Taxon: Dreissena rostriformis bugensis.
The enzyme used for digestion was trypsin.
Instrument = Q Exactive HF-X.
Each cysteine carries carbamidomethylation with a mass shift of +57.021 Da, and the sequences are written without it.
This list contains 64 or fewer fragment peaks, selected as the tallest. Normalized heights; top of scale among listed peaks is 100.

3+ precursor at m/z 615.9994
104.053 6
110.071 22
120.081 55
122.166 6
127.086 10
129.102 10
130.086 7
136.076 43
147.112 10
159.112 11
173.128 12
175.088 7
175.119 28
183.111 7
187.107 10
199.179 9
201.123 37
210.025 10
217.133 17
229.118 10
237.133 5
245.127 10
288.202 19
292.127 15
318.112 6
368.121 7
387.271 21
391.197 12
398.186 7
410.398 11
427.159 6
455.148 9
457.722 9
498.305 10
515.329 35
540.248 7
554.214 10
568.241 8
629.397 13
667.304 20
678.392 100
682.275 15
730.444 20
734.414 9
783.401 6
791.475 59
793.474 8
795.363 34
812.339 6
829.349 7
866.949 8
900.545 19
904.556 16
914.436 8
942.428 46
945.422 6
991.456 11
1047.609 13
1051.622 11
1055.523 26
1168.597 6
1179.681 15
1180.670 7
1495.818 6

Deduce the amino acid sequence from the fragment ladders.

The uncharged mass of the precursor at m/z 615.9994 (3+) is 1844.976 Da.

y series, read from the C-terminus, beginning at water plus a proton (19.018):
y1 175.119: +156.101 = R
y2 288.202: +113.083 = L/I
y3 387.271: +99.069 = V
y4 515.329: +128.058 = Q
y5 678.392: +163.063 = Y
y6 791.475: +113.083 = L/I
y7 904.556: +113.081 = L/I
y8 1051.622: +147.066 = F
y9 1179.681: +128.059 = Q
From the final y ion to the full peptide (MH+): 666.30 = an unread stretch

b series (read from the N-terminus; start 1.007, a proton):
b2 201.123: +200.116 = possibly L/I + S, or T + V
b? 568.241: +367.118 = an unread stretch
b? 667.304: +99.063 = V
b? 795.363: +128.059 = Q
b? 942.428: +147.065 = F
b? 1055.523: +113.095 = L/I
b? 1168.597: +113.074 = L/I

That gives [200.116][367.118]VQFLLYQVLR; these steps do not settle the rest. I and L are not distinguished.

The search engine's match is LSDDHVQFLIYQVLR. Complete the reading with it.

200.116: LS, 200.116 by calculation
367.118: DDH, 367.113 by calculation
The peptide's calculated mass is 1844.978 Da.

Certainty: confident
Assignments:
110.07  imm. H
120.08  imm. F
136.08  imm. Y
173.13  a2
175.12  y1
183.11  b2-H2O
201.12  b2
237.13  int HV
288.20  y2
292.13  int YQ
368.12  int DDH
387.27  y3
391.20  int YQV
398.19  b7^2+
455.15  int SDDH
498.31  y4-NH3
515.33  y4
568.24  b5
667.30  b6
678.39  y5
791.48  y6
795.36  b7
866.95  y14^2+
904.56  y7
914.44  a8
942.43  b8
1051.62  y8
1055.52  b9
1168.60  b10
1179.68  y9